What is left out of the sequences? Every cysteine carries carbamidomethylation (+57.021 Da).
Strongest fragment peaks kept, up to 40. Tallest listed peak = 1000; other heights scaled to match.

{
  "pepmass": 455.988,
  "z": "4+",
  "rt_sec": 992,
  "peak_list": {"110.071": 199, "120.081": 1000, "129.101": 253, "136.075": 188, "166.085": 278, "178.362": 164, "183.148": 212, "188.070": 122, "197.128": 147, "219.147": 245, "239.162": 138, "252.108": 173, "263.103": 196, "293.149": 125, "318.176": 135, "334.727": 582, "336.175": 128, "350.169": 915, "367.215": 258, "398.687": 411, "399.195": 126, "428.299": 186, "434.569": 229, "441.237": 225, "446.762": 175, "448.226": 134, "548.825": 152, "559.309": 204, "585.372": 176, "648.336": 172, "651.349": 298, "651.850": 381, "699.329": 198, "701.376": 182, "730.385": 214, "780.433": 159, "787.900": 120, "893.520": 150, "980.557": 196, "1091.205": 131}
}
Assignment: VFDSAPSHSISARTKAF
Confidence: 0.99
Also possible: nothing close
Modifications: none
Protein's organism: Homo sapiens
Observed mass: 1819.923 Da
Matched peaks:
mz,ion
166.085,y1
780.433,y7
893.520,y8
980.557,y9
559.309,y10(2+)
651.349,y12(2+)
434.569,y12(3+)
730.385,y14(2+)
787.900,y15(2+)
219.147,a2
110.071,imm. H
120.081,imm. F
651.850,y12(2+) isotope

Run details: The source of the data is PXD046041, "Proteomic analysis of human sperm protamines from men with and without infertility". The sample material stems from Homo sapiens. The sample was digested using chymotrypsin. Instrument = Orbitrap Fusion Lumos.